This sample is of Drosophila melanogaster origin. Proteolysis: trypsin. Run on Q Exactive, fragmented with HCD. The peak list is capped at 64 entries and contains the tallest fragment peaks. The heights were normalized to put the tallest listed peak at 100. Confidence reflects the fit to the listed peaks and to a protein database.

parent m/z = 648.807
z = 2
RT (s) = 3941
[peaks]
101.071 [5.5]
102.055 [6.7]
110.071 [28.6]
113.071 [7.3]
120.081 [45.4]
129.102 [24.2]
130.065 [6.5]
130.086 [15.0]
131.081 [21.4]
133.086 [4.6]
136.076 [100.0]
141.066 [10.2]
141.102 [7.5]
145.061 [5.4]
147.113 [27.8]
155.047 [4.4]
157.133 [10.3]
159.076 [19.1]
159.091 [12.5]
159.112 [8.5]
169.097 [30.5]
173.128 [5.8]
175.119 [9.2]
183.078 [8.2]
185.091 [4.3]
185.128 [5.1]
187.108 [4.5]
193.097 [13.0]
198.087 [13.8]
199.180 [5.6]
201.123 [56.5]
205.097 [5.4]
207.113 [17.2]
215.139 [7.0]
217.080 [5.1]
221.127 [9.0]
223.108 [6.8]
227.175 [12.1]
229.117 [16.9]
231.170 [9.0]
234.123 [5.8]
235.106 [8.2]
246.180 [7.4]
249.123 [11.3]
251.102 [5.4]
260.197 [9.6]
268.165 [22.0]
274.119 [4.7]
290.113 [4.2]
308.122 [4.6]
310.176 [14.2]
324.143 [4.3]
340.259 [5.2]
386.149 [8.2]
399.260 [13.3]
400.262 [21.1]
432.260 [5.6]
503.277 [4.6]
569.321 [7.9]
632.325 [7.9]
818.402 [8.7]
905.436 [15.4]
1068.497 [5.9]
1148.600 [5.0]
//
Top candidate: DLYSWEQDIK, near certain, 99%
Modified residues: none | Theoretical neutral mass: 1295.6034 Da | Explained intensity: 38% | Bonds covered: 7 of 9 | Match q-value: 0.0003 | Species: Drosophila melanogaster | Observed mass: 1295.599 Da | Order taken from the database: D1-L2, Q7-D8
Fragment assignments: 101.071 (imm(Q)); 102.055 (imm(E)); 129.102 (y(1)-H2O); 130.086 (y(1)-NH3); 136.076 (imm(Y)); 147.113 (y(1)); 159.091 (imm(W)); 201.123 (a(2)); 229.117 (b(2)); 260.197 (y(2)); 503.277 (y(4)); 632.325 (y(5)); 818.402 (y(6)); 905.436 (y(7)); 1068.497 (y(8))